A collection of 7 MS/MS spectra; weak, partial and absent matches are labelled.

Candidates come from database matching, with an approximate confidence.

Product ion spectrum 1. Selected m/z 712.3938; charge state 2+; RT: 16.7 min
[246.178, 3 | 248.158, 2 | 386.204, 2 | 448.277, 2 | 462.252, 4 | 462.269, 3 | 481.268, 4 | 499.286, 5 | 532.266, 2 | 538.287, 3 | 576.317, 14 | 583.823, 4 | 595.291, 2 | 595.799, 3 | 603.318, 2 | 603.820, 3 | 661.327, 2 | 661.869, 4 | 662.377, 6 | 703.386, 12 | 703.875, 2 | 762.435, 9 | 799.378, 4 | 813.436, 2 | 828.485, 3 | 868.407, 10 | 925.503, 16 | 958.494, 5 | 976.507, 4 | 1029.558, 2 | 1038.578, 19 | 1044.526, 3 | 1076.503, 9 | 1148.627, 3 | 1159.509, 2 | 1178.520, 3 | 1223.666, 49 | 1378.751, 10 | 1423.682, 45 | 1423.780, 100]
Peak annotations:
y2	248.158
y4	448.277
y6	762.435
y7	925.503
y8	1038.578
y9^2	583.823
y10	1223.666
y11^2	661.869
b4	386.204
b5	499.286
b8	976.507
b9^2	532.266
y9-18	1148.627
y10-17^2	603.820
b5-18	481.268
b8-18	958.494
parent-18^2	703.386
parent-17^2	703.875
parent	1423.780
internal-LYK[+57.0215]	462.269
Ranking: {"TVGQLYK[+57.0215]ESLTK": "toss-up", "TVGQLYKE[+57.0215]SLTK": "long shot"}
Measured neutral mass: 1422.773 Da

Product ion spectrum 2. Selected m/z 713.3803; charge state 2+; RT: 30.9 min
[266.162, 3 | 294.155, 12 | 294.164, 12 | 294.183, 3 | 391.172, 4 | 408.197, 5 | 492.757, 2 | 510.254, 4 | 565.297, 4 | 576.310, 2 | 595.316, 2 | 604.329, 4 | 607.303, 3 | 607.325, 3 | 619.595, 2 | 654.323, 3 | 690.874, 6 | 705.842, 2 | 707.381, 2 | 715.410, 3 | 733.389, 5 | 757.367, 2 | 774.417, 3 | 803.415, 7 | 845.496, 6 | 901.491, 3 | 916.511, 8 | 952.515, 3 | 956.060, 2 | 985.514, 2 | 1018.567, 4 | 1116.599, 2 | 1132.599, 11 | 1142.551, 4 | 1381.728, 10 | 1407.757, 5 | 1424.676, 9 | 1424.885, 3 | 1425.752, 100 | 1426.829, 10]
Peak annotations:
y2	294.183
y4	510.254
y9	1018.567
y10	1132.599
b2	294.155
b3	408.197
b5	604.329
b7	803.415
b8	916.511
y11-18^2	607.325
b3-17	391.172
b9-18	985.514
a2	266.162
parent	1425.752
Ranking: {"[+57.0215]-HVNPVQALSEFK": "toss-up", "H[+57.0215]VNPVQALSEFK": "long shot"}
Measured neutral mass: 1424.746 Da

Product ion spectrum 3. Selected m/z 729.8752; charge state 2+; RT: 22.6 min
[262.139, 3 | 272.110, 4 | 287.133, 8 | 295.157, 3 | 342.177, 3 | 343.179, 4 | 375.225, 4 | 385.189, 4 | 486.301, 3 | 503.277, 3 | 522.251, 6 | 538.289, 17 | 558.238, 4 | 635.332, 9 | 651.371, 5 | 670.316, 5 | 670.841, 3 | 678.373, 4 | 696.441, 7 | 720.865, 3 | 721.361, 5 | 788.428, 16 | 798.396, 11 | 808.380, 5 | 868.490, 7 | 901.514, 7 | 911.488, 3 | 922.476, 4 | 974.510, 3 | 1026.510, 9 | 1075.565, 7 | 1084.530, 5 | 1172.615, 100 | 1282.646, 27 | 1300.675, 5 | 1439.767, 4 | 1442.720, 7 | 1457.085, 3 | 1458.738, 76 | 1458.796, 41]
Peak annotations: nothing assigned
Ranking: not identified
Measured neutral mass: 1457.736 Da

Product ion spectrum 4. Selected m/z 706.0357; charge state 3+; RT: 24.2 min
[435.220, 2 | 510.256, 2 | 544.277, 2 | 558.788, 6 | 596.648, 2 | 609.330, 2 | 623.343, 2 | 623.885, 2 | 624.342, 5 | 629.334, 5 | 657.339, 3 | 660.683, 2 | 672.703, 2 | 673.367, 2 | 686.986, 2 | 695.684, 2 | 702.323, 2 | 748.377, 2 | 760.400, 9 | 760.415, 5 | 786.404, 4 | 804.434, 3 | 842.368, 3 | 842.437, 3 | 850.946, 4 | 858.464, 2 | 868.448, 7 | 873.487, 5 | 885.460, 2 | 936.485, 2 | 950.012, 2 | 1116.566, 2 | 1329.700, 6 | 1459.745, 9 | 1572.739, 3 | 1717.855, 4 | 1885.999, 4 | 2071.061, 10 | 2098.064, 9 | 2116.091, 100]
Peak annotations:
y4	510.256
y5	623.343
y6	760.400
y7	873.487
y9	1116.566
y9^2	558.788
y12	1459.745
y14^2	850.946
b4	544.277
b6	786.404
b14^2	868.448
y11-17^2	657.339
y14-17^2	842.437
b7-18^2	435.220
b14-18	1717.855
parent	2116.091
Ranking: {"[+57.0215]-TEKQLETIDQLHLEYAK": "toss-up", "TEK[+57.0215]QLETIDQLHLEYAK": "long shot", "TE[+57.0215]KQLETIDQLHLEYAK": "long shot"}
Measured neutral mass: 2115.085 Da

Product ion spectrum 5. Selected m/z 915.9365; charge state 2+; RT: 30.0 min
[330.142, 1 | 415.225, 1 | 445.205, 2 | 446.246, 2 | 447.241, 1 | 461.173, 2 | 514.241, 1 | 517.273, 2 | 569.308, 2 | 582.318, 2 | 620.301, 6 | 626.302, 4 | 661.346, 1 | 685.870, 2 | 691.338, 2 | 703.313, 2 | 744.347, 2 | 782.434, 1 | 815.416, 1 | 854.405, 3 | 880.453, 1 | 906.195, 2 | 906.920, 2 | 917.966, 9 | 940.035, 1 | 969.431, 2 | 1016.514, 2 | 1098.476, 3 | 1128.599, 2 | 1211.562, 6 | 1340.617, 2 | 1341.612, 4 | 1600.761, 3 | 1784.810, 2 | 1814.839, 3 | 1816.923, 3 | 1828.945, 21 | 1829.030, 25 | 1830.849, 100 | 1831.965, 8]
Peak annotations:
y4	626.302
y6	854.405
y7	969.431
y8	1098.476
y9	1211.562
y10	1340.617
y11^2	744.347
y12	1600.761
b5	620.301
parent-18^2	906.920
parent	1830.849
Ranking: {"ETIFELEDEVEQH[+57.0215]R": "long shot", "ETIFELEDEVE[+57.0215]QHR": "long shot"}
Measured neutral mass: 1829.858 Da

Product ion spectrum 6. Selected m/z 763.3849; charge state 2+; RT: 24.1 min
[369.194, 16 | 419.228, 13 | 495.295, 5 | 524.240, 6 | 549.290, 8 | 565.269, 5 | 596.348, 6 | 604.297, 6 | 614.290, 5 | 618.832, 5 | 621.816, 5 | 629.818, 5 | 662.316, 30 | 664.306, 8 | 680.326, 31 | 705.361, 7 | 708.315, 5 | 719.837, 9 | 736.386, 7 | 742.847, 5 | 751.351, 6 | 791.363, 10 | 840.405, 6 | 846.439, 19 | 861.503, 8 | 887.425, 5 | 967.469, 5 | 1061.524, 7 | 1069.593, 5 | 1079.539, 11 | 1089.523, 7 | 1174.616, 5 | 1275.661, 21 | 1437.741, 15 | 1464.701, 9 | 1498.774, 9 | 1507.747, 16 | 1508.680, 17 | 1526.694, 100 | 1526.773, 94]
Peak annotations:
y6	680.326
y10	1079.539
y12	1275.661
b8	846.439
y5-18	565.269
y6-18	662.316
y7-17	791.363
y10-18	1061.524
y11-18	1174.616
y12-17^2	629.818
Ranking: {"SYT[-18.0106]ITGLQPGTDYK": "long shot", "SYTIT[-18.0106]GLQPGTDYK": "long shot"}
Measured neutral mass: 1524.755 Da

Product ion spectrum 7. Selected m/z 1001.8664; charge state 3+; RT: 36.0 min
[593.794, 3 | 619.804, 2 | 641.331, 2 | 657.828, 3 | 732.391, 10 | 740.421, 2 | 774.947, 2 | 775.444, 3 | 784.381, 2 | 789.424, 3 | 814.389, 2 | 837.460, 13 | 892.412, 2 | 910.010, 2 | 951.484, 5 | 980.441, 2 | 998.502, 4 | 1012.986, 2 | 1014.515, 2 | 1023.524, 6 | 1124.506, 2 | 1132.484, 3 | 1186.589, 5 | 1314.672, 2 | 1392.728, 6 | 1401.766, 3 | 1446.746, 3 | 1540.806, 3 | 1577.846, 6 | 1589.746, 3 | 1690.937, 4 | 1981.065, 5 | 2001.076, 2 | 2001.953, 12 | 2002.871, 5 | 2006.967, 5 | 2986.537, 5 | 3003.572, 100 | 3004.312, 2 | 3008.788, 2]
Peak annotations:
y6	641.331
y8	837.460
y10	1023.524
y11	1186.589
y11^2	593.794
y12^2	657.828
y14	1540.806
b11	1392.728
b12^2	732.391
b16	1981.065
b12-17	1446.746
parent	3003.572
Ranking: {"[+57.0215]-IITFTKNNQFQALLQYADPVSAQHAK": "long shot", "IITFTK[+57.0215]NNQFQALLQYADPVSAQHAK": "long shot"}
Measured neutral mass: 3002.577 Da

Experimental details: The specimen is from Mus musculus. Recorded for this sample: material: bone marrow myeloma cells; treatment: immunoprecipitation with anti-YBX1 antibody; extract: YBX1 immunoprecipitate, in-gel trypsin digest. Proteins were proteolysed with trypsin. Instrument: Q Exactive HF; fragmentation: CID.